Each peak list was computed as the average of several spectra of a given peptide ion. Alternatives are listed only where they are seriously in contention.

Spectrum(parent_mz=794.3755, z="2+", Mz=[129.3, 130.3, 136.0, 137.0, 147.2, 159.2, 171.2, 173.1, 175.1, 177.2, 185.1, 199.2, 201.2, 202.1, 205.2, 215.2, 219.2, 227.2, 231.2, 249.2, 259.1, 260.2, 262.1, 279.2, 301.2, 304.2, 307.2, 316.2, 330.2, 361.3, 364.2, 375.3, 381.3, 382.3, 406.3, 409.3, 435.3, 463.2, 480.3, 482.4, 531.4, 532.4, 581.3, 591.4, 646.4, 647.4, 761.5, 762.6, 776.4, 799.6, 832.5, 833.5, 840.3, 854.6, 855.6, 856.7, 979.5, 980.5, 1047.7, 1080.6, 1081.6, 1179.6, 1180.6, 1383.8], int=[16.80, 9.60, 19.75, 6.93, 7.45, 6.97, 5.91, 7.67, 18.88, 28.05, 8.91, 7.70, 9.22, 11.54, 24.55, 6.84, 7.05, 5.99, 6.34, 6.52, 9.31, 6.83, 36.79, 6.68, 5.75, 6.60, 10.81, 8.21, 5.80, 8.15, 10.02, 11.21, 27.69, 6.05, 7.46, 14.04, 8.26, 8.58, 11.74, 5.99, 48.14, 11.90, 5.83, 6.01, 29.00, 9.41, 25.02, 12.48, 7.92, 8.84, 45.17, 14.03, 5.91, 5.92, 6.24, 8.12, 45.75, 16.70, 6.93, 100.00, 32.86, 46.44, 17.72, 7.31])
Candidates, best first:
#1 GFGFVTFADDGVAER - 0.99
Calculated monoisotopic mass: 1586.7365 Da
Cleavages seen: 12 of 14
Explained peaks: 175.1 -> y1, 304.2 -> y2, 375.3 -> y3, 531.4 -> y5, 646.4 -> y6, 761.5 -> y7, 832.5 -> y8, 979.5 -> y9, 1080.6 -> y10, 1179.6 -> y11, 1383.8 -> y13, 205.2 -> b2, 262.1 -> b3, 409.3 -> b4, 591.4 -> b6-H2O, 177.2 -> a2, 480.3 -> a5, 381.3 -> a4 or y7^2, 532.4 -> y5 iso1, 647.4 -> y6 iso1, 762.6 -> y7 iso1, 833.5 -> y8 iso1, 980.5 -> y9 iso1, 1081.6 -> y10 iso1, 1180.6 -> y11 iso1

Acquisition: The sample originates from Zea mays. Precursors were fragmented using HCD. Fragments were measured at unit resolution, so match them within 0.5 m/z.